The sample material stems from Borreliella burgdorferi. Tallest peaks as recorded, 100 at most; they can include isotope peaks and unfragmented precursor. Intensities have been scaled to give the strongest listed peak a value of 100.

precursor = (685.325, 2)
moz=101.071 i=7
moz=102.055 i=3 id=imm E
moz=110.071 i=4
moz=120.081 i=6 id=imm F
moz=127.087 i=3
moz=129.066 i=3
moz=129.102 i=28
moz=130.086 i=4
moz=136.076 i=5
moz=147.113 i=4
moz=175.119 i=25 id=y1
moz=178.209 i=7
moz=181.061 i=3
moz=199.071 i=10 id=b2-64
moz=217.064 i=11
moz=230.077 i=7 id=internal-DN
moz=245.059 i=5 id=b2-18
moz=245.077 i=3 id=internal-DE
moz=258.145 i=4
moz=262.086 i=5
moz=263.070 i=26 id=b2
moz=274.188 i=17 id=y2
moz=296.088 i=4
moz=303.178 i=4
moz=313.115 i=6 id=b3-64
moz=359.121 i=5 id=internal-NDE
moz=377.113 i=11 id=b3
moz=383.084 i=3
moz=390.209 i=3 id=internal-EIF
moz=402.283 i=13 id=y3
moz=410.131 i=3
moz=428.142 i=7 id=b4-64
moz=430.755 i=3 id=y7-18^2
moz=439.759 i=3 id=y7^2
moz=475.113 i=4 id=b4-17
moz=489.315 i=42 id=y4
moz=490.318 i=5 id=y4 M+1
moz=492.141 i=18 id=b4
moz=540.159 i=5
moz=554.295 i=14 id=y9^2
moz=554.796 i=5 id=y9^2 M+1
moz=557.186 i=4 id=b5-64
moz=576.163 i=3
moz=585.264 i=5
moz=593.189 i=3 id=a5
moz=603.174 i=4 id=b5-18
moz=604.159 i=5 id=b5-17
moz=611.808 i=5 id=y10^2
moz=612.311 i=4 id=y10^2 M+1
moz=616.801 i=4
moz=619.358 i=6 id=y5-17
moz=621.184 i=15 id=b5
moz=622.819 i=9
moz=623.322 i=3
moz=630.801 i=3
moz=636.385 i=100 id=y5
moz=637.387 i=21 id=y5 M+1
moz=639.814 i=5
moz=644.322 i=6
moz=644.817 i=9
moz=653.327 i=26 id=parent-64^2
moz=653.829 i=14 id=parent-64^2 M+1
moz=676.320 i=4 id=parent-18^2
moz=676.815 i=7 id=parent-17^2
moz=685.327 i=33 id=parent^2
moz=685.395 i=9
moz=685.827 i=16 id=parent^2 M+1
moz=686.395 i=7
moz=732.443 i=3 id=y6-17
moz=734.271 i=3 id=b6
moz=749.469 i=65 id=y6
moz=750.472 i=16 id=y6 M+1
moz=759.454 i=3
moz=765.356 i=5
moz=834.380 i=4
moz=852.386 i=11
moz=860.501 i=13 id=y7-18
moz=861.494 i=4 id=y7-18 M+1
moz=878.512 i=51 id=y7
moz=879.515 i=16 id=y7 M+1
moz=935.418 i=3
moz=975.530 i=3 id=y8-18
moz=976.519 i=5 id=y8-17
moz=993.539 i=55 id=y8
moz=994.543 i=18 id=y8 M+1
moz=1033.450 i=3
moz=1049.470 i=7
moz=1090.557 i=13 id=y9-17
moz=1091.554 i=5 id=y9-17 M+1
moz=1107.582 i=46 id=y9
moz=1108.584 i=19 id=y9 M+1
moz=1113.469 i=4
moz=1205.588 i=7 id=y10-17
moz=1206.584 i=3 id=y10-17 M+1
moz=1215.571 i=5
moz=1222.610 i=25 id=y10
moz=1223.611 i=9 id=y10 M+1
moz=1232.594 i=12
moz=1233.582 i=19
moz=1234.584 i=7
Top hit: M[Oxidation]DNDEIFSKVR
Probability: 99%
Modifications: oxidation on M1; Formula: C57H92N16O21S; Calculated monoisotopic mass: 1368.6344 Da; Matched intensity: 78%; Precursor neutral mass: 1368.635 Da; Order not shown by the fragments: none